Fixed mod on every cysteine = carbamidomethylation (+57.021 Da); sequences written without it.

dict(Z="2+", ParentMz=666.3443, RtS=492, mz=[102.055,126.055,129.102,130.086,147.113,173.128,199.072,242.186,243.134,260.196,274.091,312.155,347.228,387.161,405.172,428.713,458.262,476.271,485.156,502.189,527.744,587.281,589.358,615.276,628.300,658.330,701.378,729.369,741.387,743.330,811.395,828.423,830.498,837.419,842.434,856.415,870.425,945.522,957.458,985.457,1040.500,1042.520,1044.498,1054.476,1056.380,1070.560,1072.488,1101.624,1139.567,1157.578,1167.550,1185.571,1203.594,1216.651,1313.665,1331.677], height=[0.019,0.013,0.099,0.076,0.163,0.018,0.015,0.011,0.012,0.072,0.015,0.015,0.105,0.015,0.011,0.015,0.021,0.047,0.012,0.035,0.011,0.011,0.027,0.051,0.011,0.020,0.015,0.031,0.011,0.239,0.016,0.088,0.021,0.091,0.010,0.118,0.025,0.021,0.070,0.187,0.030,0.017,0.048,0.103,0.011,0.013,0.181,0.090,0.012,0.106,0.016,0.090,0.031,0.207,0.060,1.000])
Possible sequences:
#1 DDRDLQIESLK (99%)
PTMs: none
Calculated mass: 1330.6729 Da
Error: +0.9 ppm
Backbone bonds with an ion: 10 of 10
Precursor neutral mass: 1330.674 Da
Peak annotations:
- 102.055: E immonium
- 129.102: y1-H2O
- 130.086: y1-NH3
- 147.113: y1
- 242.186: y2-H2O
- 243.134: internal IE
- 260.196: y2
- 347.228: y3
- 387.161: b3
- 428.713: b7 2+
- 458.262: y4-H2O
- 476.271: y4
- 502.189: b4
- 527.744: b9-H2O 2+
- 587.281: a5
- 589.358: y5
- 615.276: b5
- 743.330: b6
- 828.423: a7
- 830.498: y7
- 856.415: b7
- 945.522: y8
- 957.458: a8
- 985.457: b8
- 1044.498: a9
- 1054.476: b9-H2O
- 1072.488: b9
- 1101.624: y9
- 1157.578: a10
- 1185.571: b10
- 1216.651: y10
- 1331.677: parent

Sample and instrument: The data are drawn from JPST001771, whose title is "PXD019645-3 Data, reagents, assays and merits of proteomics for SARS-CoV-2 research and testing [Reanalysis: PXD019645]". Recorded for this sample: material: cells. The protease used was trypsin. The mass spectrometer was Orbitrap Fusion Lumos.